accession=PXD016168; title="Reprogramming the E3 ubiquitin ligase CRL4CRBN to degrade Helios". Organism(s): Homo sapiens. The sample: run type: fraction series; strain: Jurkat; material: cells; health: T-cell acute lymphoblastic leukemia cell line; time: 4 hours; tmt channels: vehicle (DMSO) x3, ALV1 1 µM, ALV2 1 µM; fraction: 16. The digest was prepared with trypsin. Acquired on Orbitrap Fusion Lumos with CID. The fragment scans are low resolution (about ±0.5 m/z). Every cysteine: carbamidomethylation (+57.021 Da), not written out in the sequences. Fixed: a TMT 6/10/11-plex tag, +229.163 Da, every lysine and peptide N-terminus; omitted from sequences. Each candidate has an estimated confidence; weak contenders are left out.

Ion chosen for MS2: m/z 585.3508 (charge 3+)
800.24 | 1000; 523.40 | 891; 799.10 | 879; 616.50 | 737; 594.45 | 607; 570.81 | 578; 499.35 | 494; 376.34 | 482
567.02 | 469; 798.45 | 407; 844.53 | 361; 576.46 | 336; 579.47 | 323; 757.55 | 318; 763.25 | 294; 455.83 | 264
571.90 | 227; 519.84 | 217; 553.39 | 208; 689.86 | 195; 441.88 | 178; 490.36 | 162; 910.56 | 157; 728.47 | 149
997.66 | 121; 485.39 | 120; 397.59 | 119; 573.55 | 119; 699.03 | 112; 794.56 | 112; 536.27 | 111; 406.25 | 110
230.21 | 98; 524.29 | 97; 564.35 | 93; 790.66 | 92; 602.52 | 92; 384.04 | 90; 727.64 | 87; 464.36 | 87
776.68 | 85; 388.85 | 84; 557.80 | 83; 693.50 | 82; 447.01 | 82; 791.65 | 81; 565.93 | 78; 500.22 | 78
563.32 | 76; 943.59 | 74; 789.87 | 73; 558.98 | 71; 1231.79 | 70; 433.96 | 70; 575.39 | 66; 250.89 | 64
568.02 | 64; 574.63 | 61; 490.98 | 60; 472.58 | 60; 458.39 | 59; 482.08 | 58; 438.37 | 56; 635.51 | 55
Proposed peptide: NRPITVSYAFK
Confidence in the match: near certain
PTMs: only the fixed ones | Formula: C76[13C]8H134N18[15N]2O20 | Precursor mass error: +0.8 ppm | Explained intensity: 44% | From protein: Splicing factor 3B subunit 4 (SF3B4, Q15427) | Protein positions: 169-179 | Organism: Homo sapiens
Fragment assignments:
250.89: b2^2
376.34: y1
406.25: b5^2
447.01: b6-18^2
455.83: b6^2
472.58: y6^2
490.36: b7-18^2
499.35: b7^2
523.40: y2
524.29: y2 iso1
576.46: y3-18
594.45: y3
616.50: b9^2
689.86: b10^2
693.50: b4-17
757.55: y4
794.56: b5-17
844.53: y5
910.56: b6
943.59: y6
997.66: b7
1231.79: b9